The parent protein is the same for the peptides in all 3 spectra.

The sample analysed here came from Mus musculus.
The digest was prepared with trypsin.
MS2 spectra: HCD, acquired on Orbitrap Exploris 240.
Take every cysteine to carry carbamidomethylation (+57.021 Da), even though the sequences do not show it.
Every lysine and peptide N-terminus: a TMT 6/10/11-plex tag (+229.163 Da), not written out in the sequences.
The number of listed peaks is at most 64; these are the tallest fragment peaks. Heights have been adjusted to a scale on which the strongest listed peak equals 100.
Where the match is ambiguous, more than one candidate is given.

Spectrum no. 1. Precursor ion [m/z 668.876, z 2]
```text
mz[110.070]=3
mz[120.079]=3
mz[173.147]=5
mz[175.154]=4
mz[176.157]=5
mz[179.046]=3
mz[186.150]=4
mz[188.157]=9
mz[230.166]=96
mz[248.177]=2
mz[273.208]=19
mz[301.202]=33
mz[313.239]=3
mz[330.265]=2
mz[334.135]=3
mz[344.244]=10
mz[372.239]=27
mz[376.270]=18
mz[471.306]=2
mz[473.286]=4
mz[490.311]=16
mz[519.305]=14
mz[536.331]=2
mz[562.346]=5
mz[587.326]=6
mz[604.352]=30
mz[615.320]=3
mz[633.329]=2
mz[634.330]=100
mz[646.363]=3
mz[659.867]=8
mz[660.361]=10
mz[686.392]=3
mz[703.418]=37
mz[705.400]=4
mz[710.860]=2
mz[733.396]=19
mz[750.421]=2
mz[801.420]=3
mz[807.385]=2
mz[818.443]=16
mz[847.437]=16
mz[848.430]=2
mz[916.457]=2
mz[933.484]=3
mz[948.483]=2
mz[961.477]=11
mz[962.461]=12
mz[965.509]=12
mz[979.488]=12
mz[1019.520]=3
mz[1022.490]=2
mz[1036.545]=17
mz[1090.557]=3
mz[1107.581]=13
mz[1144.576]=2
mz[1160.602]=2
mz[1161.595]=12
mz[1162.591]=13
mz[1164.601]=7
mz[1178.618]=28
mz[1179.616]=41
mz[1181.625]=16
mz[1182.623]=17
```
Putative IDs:
1) AAFDVNNK	very high
Ions assigned: y_1 (376.270) | y_2 (490.311) | y_3 (604.352) | y_4 (703.418) | y_5 (818.443) | y_6 (965.509) | y_7 (1036.545) | b_1 (301.202) | b_2 (372.239) | b_3 (519.305) | b_4 (634.330) | b_5 (733.396) | b_6 (847.437) | b_7 (961.477) | y_2-NH3 (473.286) | y_3-NH3 (587.326) | y_4-NH3 (686.392) | y_5-NH3 (801.420) | y_6-NH3 (948.483) | y_7-NH3 (1019.520) | a_1 (273.208) | a_2 (344.244) | a_5 (705.400) | a_7 (933.484) | precursor-H2O++ (659.867) | precursor-NH3++ (660.361) | int. AFD (334.135) | Imm-F (120.079) | cleaved tag (230.166)

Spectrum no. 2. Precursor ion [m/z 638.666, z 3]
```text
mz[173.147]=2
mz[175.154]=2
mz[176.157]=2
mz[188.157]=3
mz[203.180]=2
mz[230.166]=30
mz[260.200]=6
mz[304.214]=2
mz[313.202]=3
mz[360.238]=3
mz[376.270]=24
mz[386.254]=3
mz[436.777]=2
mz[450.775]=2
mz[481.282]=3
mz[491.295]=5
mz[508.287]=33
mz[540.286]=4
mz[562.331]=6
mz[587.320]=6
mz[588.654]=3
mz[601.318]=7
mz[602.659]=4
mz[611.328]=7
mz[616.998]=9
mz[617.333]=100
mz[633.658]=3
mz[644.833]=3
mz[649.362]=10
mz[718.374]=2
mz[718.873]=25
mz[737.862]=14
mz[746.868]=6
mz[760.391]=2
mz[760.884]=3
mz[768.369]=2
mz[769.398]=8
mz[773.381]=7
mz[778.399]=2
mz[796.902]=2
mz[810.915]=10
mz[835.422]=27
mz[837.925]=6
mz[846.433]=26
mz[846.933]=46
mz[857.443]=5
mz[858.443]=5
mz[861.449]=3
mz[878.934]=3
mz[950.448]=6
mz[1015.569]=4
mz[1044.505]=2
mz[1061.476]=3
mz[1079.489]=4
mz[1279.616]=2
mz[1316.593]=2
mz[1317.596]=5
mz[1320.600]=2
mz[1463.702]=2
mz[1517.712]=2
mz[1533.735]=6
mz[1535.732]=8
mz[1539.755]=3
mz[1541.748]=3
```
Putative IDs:
1) M(ox)TKEDGESADK	very high
Ions assigned: y_1 (376.270) | y_2 (491.295) | y_3 (562.331) | y_4 (649.362) | y_5 (778.399) | y_6 (835.422) | y_7 (950.448) | y_8 (1079.489) | y_9++ (718.873) | y_10++ (769.398) | b_5++ (540.286) | y_5-H2O (760.391) | y_8-H2O (1061.476) | y_10-NH3++ (760.884) | b_5-CH4SO (1015.569) | precursor-CH4SO+++ (617.333) | cleaved tag (230.166)

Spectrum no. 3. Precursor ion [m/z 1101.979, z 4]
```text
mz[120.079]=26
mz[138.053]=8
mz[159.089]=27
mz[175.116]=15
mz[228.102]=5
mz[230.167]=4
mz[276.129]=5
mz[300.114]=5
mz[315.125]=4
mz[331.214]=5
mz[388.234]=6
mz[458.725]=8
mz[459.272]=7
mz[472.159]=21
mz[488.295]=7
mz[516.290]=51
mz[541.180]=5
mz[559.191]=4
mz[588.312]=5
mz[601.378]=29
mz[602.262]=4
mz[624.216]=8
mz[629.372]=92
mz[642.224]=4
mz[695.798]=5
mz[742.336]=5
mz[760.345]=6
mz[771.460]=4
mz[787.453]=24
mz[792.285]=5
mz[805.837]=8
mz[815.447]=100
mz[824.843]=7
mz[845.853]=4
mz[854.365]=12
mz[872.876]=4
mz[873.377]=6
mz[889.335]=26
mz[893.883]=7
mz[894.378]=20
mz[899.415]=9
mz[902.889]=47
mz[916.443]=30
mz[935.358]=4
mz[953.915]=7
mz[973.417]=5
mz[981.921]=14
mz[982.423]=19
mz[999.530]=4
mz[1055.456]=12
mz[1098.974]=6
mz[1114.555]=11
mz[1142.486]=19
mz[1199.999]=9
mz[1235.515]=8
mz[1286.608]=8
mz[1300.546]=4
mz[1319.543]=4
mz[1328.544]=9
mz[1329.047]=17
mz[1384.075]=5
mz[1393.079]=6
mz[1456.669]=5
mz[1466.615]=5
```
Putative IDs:
1) TGQIWPSDGDSTFQGEADSSFGTPPGYGCAADQAEEQRR	very high
Ions assigned: y_1 (175.116) | y_3 (459.272) | y_4 (588.312) | y_7 (916.443) | y_7++ (458.725) | y_12++ (695.798) | y_14++ (805.837) | y_15++ (854.365) | y_16++ (902.889) | y_16+++ (602.262) | y_18++ (981.921) | y_19++ (1055.456) | y_20++ (1098.974) | y_21++ (1142.486) | y_22++ (1199.999) | y_23++ (1235.515) | y_25++ (1328.544) | b_1 (331.214) | b_2 (388.234) | b_3 (516.290) | b_4 (629.372) | b_5 (815.447) | b_7 (999.530) | b_8 (1114.555) | b_10 (1286.608) | y_7-NH3 (899.415) | y_15-NH3++ (845.853) | y_16-H2O++ (893.883) | y_16-NH3++ (894.378) | y_18-NH3++ (973.417) | y_25-H2O++ (1319.543) | y_26-NH3++ (1384.075) | b_12-H2O (1456.669) | a_3 (488.295) | a_4 (601.378) | a_5 (787.453) | int. FQ (276.129) | int. PSD (300.114) | int. QGE (315.125) | int. PSDGD (472.159) | int. PSDGDS (559.191) | Imm-F (120.079) | Imm-W (159.089) | cleaved tag (230.167) | y_18++ M+1 (982.423) | y_25++ M+1 (1329.047)

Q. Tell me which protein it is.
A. Breakpoint cluster region protein (Bcr, Q6PAJ1).

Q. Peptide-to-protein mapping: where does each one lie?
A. TGQIWPSDGDSTFQGEADSSFGTPPGYGCAADQAEEQRR (412-450), MTKEDGESADK (985-995), AAFDVNNK (1102-1109).

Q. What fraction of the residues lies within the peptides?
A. 58 of its 1270 residues (5%).